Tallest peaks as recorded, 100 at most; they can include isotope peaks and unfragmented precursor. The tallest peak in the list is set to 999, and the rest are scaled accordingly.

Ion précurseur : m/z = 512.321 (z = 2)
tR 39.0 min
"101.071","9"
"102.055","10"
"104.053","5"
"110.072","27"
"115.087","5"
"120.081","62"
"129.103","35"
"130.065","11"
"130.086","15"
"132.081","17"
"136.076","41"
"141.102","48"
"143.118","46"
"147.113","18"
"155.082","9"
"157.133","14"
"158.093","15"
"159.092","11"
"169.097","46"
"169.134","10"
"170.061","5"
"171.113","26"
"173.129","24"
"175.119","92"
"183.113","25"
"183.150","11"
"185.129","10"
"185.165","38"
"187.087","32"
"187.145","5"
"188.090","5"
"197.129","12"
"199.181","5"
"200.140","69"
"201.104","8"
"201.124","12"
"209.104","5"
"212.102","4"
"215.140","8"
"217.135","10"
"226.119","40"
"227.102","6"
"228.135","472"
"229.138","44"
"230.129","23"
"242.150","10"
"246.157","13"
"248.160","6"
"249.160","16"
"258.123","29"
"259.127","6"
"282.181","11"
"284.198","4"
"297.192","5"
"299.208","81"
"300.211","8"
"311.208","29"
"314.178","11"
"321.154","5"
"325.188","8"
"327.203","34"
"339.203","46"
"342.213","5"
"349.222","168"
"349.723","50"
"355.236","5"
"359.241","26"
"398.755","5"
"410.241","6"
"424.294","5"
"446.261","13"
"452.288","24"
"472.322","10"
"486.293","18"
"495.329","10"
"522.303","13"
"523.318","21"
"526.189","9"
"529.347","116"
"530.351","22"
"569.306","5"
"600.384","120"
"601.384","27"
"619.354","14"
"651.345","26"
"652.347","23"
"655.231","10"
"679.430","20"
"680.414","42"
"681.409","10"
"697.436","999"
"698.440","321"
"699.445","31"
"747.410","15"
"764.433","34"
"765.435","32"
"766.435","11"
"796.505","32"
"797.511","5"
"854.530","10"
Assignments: int(PA-CO) = 141.102; int(GL-CO) = 143.118; int(LA-CO) = 157.133; y1-NH3 = 158.093; int(PA) = 169.097; int(VP-CO) = 169.134; int(GL) = 171.113; y1 = 175.119; int(LA) = 185.129; int(VP) = 197.129; a3 = 200.140; int(PAG) = 226.119; b3 = 228.135; b3 13C = 229.138; int(AGL) = 242.150; y2 = 246.157; int(GLL) = 284.198; a4 = 299.208; a4 13C = 300.211; int(VPAG) = 325.188; b4 = 327.203; int(PAGL) = 339.203; y3-NH3 = 342.213; y7++ = 349.222; y7++ 13C = 349.723; int(AGLL) = 355.236; y3 = 359.241; y8++ = 398.755; int(PAGLL) = 452.288; y4 = 472.322; y5 = 529.347; y5 13C = 530.351; y6 = 600.384; y6 13C = 601.384; y7-NH3 = 680.414; y7 = 697.436; y7 13C = 698.440; y7 13C2 = 699.445; y8 = 796.505; y8 13C = 797.511
Suggested sequence: GGLVPAGLLAR
Probability: 75%
Next best: GGLVPAGILAR (25%)

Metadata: The peptides come from proteins digested with trypsin. Recorded on Q Exactive.